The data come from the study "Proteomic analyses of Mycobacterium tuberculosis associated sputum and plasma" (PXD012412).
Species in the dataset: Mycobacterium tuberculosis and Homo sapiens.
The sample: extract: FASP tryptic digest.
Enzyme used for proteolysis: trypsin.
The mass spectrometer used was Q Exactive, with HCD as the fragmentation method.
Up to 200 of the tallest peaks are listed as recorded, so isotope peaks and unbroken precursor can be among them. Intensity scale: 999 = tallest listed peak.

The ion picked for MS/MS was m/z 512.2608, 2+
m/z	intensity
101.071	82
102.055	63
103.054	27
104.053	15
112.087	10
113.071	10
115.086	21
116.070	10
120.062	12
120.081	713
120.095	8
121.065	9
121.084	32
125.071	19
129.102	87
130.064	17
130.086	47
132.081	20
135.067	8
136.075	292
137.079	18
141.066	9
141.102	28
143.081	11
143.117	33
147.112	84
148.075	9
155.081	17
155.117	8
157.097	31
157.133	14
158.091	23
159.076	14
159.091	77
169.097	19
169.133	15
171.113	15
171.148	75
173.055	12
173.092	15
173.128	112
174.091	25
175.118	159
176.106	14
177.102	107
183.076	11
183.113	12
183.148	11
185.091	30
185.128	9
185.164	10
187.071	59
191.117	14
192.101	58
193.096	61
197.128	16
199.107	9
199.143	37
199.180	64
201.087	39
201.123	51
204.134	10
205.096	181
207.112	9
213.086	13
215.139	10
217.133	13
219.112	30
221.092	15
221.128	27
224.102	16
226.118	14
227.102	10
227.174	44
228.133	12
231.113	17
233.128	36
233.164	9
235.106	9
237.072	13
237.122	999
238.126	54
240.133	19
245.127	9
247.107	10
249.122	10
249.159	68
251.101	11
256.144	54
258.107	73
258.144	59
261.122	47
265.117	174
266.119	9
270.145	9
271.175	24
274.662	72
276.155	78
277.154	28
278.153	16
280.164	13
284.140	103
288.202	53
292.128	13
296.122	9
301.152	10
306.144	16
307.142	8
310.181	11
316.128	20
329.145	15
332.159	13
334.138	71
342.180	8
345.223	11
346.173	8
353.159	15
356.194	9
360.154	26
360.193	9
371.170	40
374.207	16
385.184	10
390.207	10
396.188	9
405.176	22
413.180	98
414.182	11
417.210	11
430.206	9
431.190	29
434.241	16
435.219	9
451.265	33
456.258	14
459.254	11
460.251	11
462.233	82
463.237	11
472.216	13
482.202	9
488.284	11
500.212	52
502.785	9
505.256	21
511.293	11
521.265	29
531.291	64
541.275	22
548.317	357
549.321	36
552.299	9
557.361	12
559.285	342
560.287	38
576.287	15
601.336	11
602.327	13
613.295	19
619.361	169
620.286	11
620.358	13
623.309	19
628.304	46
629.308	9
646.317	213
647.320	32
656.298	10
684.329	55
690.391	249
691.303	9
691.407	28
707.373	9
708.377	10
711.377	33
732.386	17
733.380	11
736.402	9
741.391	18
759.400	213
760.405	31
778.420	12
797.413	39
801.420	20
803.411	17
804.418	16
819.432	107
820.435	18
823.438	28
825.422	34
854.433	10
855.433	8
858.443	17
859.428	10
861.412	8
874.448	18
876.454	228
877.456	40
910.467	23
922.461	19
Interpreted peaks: y1 (175.118) | y2 (288.202) | y3 (451.265) | y4 (548.317) | y4++ (274.662) | y5++ (310.181) | y6 (690.391) | y7 (819.432) | y8 (876.454) | b2 (205.096) | b3 (334.138) | b4 (405.176) | y1-NH3 (158.091) | y2-NH3 (271.175) | y3-NH3 (434.241) | y4-NH3 (531.291) | y5-NH3 (602.327) | y7-H2O (801.420) | y8-H2O (858.443) | y8-NH3 (859.428) | b3-H2O (316.128) | a2 (177.102) | a3 (306.144) | internal-AAP (240.133) | internal-GEA (258.107) | internal-GEAA (329.145) | internal-APY (332.159) | internal-PYL (374.207) | imm E (102.055) | imm R-NH3 (112.087) | imm F (120.081) | imm Y (136.075) | imm F 13C (121.084) | imm Y 13C (137.079) | y4 13C (549.321) | y7 13C (820.435) | y8 13C (877.456)
Interpretation: FGEAAPYLR [0.90]
Formula: C48H70N12O13; Precursor error: -11.2 ppm; Explained intensity: 35%; Cleavages seen: 8 of 8; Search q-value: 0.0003; Stretches of unproven order: none